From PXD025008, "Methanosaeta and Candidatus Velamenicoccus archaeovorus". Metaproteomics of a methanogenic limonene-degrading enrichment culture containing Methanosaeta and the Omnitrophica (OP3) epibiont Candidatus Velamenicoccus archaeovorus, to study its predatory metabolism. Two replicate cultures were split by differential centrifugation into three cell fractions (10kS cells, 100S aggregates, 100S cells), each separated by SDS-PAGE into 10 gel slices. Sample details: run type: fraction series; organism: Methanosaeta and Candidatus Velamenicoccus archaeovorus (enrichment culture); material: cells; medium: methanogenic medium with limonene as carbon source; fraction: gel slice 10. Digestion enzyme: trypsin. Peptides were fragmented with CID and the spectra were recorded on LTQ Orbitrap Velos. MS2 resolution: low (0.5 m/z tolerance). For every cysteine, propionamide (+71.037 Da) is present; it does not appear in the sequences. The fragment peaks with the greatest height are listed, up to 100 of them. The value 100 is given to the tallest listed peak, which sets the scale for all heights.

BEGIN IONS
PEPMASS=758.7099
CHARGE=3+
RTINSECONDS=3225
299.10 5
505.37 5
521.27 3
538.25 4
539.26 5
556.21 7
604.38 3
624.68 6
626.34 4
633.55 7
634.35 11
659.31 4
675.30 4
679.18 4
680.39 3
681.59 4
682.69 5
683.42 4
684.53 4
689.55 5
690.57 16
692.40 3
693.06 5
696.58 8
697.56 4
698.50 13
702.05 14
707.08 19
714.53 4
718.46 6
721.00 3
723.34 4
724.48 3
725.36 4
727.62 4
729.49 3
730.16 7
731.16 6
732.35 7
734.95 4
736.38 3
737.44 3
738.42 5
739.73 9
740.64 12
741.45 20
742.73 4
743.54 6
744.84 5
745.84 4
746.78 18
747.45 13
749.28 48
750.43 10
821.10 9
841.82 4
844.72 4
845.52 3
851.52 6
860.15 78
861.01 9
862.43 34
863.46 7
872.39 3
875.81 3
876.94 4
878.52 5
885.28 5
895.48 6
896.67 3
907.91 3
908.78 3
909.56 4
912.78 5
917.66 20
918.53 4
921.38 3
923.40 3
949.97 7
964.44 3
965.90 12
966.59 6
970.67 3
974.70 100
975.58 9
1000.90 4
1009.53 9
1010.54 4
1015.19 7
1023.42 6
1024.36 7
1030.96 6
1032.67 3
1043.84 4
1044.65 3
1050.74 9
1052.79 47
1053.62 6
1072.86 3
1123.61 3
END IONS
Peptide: GLGVNDPELKQNFLDEQMAR
Est. probability: 0.99
Could also be: none found
Modified residues: none
Calculated mass: 2273.1110 Da
Precursor error: -1.4 ppm
Backbone bonds with an ion: 13 of 19
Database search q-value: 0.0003
Measured neutral mass: 2273.108 Da
Labelled peaks:
556.21 b(6)
634.35 y(5)
690.57 y(11)++
702.05 y(18)+++
707.08 b(13)++
739.73 y(19)+++
746.78 y(12)++
749.28 y(6)
750.43 y(6) isotope
821.10 b(15)++
860.15 y(14)++
862.43 y(7)
863.46 y(7) isotope
895.48 b(9)
896.67 b(9) isotope
917.66 y(15)++
974.70 y(16)++
1009.53 y(8)
1010.54 y(8) isotope
1050.74 b(19)++
1052.79 y(18)++
1123.61 y(9)